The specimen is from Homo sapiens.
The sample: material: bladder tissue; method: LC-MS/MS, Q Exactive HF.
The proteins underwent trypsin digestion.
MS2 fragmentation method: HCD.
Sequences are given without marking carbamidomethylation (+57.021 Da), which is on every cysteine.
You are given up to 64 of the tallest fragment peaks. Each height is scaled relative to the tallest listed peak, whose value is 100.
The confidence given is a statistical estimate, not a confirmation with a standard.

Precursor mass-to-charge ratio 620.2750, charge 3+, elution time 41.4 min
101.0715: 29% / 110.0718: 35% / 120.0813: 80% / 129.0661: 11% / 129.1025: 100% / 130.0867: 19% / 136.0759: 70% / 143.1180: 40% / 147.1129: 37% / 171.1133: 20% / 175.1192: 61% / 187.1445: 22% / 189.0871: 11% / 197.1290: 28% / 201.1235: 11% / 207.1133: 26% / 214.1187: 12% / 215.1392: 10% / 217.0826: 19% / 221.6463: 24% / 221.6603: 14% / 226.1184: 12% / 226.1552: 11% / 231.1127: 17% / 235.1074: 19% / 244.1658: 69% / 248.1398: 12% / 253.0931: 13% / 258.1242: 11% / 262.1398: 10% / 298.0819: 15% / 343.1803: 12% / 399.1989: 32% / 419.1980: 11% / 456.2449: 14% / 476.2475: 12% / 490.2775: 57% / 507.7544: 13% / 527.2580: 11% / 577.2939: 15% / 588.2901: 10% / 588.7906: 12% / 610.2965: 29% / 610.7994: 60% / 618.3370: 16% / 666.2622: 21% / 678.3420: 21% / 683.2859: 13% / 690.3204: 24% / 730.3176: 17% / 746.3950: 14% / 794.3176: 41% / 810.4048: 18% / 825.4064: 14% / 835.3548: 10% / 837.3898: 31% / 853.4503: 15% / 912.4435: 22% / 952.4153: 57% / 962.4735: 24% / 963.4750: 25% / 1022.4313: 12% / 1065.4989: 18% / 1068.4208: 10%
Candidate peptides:
- KMM[+15.9949]DSGQIDFYQHDK, probability 50%
- KM[+15.9949]MDSGQIDFYQHDK, probability 50%
Source protein: Glucocorticoid modulatory element-binding protein 1 (GMEB1, Q9Y692)
Protein's organism: Homo sapiens
Precursor neutral mass: 1857.803 Da
Explained peaks (top candidate): 129.1025 = y1-H2O, 120.0813 = imm(F), 136.0759 = imm(Y), 952.4153 = y7, 794.3176 = b7, 147.1129 = y1, 110.0718 = imm(H), 399.1989 = y3, 837.3898 = y6, 101.0715 = imm(Q), 690.3204 = y5, 666.2622 = b6, 130.0867 = y1-NH3, 1065.4989 = y8, 730.3176 = b7-CH4SO, 253.0931 = b4-NH3 2+, 343.1803 = b3-CH4SO, 1022.4313 = b9, 419.1980 = y6 2+, 527.2580 = y4, 262.1398 = y2